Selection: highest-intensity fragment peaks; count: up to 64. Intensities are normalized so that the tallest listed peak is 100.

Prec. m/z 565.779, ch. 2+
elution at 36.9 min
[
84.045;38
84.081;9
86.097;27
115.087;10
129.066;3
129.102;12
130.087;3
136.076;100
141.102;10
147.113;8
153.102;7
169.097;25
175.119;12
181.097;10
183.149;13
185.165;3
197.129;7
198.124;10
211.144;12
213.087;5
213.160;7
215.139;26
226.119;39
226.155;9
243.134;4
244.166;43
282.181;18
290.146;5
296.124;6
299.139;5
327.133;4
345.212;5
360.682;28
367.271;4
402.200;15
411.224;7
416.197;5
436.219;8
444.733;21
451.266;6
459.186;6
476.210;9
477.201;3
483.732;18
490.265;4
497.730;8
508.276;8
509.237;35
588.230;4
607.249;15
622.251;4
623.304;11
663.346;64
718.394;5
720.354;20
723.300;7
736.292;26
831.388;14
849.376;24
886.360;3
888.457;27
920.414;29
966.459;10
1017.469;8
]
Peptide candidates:
#1 LPAIEMGEDR 99%
Modified residues: none
Molecular formula: C47H79N13O17S
Calculated monoisotopic mass: 1129.5438 Da
Intensity explained: 30%
Bonds covered: 8 of 9
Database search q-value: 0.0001
Source protein: Carbamoyl phosphate synthase large chain (carB, Q55756)
Residues: 120-129
Order not shown by the fragments: G7-E8
Peak annotations:
84.045,E-H2O immonium
86.097,L/I immonium
175.119,y1
183.149,a2
211.144,b2
282.181,b3
290.146,y2
411.224,int. PAIE
459.186,y4-NH3
476.210,y4
509.237,y9^2+
607.249,y5
736.292,y6
849.376,y7
920.414,y8
1017.469,y9

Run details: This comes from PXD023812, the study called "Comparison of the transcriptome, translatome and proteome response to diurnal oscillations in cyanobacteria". Species: Synechocystis sp. PCC 6803 substr. GT-I. Sample details: strain: PCC 6803 substrain GT-I; material: cells; medium: BG-11; setting: turbidostat photobioreactor, artificial day-night light regime, 7% CO2. Peptides were generated by digestion with trypsin. Recorded with HCD fragmentation (instrument: Q Exactive HF).